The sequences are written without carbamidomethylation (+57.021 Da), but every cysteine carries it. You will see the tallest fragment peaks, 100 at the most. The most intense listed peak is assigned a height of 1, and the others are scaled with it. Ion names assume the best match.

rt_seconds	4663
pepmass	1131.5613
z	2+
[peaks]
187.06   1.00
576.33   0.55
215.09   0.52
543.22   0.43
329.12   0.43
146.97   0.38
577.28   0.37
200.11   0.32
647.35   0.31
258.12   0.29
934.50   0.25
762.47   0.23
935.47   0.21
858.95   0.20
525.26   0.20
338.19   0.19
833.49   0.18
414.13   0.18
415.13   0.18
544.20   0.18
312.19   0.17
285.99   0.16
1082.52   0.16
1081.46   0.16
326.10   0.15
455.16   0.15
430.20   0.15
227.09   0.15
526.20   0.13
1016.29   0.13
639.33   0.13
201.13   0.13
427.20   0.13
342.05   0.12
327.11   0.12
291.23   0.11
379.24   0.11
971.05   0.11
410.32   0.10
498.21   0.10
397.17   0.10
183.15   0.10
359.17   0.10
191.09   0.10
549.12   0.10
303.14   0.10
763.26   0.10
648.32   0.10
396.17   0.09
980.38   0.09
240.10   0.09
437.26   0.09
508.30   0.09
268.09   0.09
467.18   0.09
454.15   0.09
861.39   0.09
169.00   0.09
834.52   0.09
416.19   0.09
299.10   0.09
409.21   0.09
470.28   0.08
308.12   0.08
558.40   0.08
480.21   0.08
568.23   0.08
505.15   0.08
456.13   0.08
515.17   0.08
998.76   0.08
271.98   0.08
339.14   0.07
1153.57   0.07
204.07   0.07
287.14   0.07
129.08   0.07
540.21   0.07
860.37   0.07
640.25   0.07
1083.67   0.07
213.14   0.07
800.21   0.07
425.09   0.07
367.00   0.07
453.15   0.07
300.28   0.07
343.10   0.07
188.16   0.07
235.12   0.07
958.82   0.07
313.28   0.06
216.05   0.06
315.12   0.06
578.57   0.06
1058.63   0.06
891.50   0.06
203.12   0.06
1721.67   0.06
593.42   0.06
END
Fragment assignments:
146.97	y1 +K
204.07	y2 +G
291.23	y3 +S
576.33	y6 +PTS
647.35	y7 +A
762.47	y8 +D
833.49	y9 +A
934.50	y10 +T
1081.46	y11 +F
860.37	y17(2+)
215.09	b2 +TI
285.99	b3 +A
414.13	b4 +Q
543.22	b5 +E
129.08	y1-H2O
268.09	b3-H2O
396.17	b4-H2O
397.17	b4-NH3
525.26	b5-H2O
980.38	b9-NH3
187.06	a2
258.12	a3
515.17	a5
1082.52	a10
1153.57	a11
544.20	b5 M+1
648.32	y7 M+1
834.52	y9 M+1
Best match: TIAQEPEVELAFTADAPTSSGK
Assignment confidence: firm
Close rivals: -
Theoretical neutral mass: 2261.1063 Da
Mass error: +0.8 ppm
Share of listed intensity explained: 45%
Backbone bonds with an ion: 13 of 21
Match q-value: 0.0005
Precursor neutral mass: 2261.108 Da
Order not fixed by the main ion series: T1-I2, P6-A11, P17-S19

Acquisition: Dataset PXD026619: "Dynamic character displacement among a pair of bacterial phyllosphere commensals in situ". Species listed for the study: Rhizobium sp. Leaf68 and Sphingomonas sp. Leaf257. The proteins underwent trypsin digestion. Data were collected with HCD fragmentation on Orbitrap Fusion. Fragments were measured at unit resolution, so match them within 0.5 m/z.